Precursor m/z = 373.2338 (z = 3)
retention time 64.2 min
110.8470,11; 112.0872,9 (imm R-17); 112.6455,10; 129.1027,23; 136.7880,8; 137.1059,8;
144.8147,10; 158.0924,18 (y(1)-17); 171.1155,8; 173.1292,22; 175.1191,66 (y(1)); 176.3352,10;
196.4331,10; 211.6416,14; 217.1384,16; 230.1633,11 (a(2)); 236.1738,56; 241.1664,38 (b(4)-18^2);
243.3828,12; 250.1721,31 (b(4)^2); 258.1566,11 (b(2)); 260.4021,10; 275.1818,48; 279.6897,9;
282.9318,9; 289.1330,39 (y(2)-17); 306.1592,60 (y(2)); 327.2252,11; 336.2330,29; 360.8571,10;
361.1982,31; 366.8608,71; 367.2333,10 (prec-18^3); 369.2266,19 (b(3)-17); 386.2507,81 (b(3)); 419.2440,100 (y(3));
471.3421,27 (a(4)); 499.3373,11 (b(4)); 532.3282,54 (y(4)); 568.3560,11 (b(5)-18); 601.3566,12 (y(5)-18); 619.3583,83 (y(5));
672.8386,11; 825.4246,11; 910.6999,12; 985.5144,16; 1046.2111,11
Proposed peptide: RTKLSLIMR
Chance of being right: 99%
Mods: none | Formula: C48H92N16O12S | Error: -0.5 ppm | Cleavages seen: 7 of 8 | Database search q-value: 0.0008 | From protein: Fragile X messenger ribonucleoprotein 1 (FMR1, Q06787) | Location: 193-201 | Order taken from the database: R1-T2

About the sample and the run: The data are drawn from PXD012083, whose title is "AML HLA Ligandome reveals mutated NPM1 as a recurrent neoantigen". The sample material stems from Homo sapiens. Experimental condition: material: peripheral blood mononuclear cells; clinical group: acute myeloid leukemia; extract: HLA-bound peptides (immunoprecipitation). Note that the peptides were measured with no protease digestion. Tandem mass spectra were obtained by HCD.